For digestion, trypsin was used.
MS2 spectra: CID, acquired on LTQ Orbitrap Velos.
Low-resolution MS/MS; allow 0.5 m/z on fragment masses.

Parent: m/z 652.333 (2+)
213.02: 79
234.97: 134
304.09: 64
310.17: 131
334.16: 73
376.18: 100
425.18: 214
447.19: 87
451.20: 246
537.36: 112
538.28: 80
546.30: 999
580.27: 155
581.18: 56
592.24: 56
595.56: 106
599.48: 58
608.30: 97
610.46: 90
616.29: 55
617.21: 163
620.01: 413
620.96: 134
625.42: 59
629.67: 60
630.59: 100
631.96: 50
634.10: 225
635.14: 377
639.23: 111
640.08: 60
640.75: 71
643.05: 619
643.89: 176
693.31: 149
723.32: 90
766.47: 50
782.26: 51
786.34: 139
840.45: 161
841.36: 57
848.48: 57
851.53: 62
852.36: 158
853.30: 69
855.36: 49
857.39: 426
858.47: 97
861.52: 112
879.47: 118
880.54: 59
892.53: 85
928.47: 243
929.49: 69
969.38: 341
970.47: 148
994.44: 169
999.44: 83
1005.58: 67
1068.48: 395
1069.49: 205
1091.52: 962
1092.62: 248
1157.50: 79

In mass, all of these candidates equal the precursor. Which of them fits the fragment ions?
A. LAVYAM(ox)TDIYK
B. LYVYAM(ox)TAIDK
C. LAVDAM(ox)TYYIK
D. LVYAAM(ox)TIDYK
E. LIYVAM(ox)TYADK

D (LVYAAM(ox)TIDYK).

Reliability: 99%
Peak annotations: 546.30 y9 2+, 1091.52 y9, 643.05 p-H2O 2+, 857.39 y7, 1092.62 y9 13C, 928.47 y8, 425.18 y3, 994.44 b9, 786.34 y6, 310.17 y2, 879.47 b8, 861.52 b8-H2O, 537.36 y9-H2O 2+, 639.23 y5, 376.18 b3, 858.47 y7 13C, 447.19 b4, 538.28 y4, 1157.50 b10, 213.02 b2, 929.49 y8 13C, 851.53 a8, 640.08 y5 13C, 880.54 b8 13C, 766.47 b7